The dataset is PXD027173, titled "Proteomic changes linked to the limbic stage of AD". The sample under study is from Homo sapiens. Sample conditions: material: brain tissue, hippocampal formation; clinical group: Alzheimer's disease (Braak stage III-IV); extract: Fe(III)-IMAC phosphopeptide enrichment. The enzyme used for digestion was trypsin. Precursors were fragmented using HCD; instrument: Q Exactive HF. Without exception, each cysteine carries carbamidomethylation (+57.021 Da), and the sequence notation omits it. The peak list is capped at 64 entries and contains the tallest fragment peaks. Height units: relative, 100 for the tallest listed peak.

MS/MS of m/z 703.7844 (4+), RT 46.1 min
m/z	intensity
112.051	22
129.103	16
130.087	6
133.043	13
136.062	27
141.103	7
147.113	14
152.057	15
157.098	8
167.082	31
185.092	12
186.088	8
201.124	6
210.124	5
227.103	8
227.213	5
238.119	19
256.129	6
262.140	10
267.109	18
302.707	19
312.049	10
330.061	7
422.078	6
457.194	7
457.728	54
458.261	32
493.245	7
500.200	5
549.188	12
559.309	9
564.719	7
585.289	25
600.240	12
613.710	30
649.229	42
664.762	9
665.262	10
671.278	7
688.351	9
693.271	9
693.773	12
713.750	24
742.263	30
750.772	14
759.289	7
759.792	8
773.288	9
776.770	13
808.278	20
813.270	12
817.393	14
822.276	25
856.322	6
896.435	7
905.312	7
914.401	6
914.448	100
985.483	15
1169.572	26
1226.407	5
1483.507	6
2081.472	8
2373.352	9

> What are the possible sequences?
- HEPHQDS[Phospho]GEEAEGCPSAPEETPVDK (prob. 99%)

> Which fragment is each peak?
129.103 [y1-H2O]; 130.087 [y1-NH3]; 133.043 [Imm-C(cam)]; 147.113 [y1]; 157.098 [int PS-CO]; 167.082 [int PS-H2O]; 185.092 [int PS]; 227.103 [int EP]; 238.119 [int PSA-H2O]; 256.129 [int PSA]; 262.140 [y2]; 267.109 [b2]; 457.194 [int PEET]; 457.728 [y8^2]; 458.261 [y4]; 493.245 [y9^2]; 500.200 [b9-H3PO4^2]; 549.188 [b9^2]; 559.309 [y5]; 564.719 [b10-H3PO4^2]; 585.289 [y11^2]; 600.240 [b11-H3PO4^2]; 613.710 [b10^2]; 649.229 [b11^2]; 664.762 [b12-H3PO4^2]; 665.262 [b12-H3PO4^2 iso1]; 688.351 [y6]; 693.271 [b13-H3PO4^2]; 693.773 [b13-H3PO4^2 iso1]; 713.750 [b12^2]; 742.263 [b13^2]; 773.288 [b14-H3PO4^2]; 813.270 [b14-H2O^2]; 817.393 [y7]; 822.276 [b14^2]; 896.435 [y8-H2O]; 905.312 [b16-H2O^2]; 914.448 [y8]; 985.483 [y9]; 1169.572 [y11]; 1226.407 [b10]; 1483.507 [b13]

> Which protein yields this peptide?
Calmin (CLMN, Q96JQ2), residues 629 to 653.

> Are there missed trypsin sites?
Zero.

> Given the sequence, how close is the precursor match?
The m/z calculates to 703.7815, so the error is +4.2 ppm.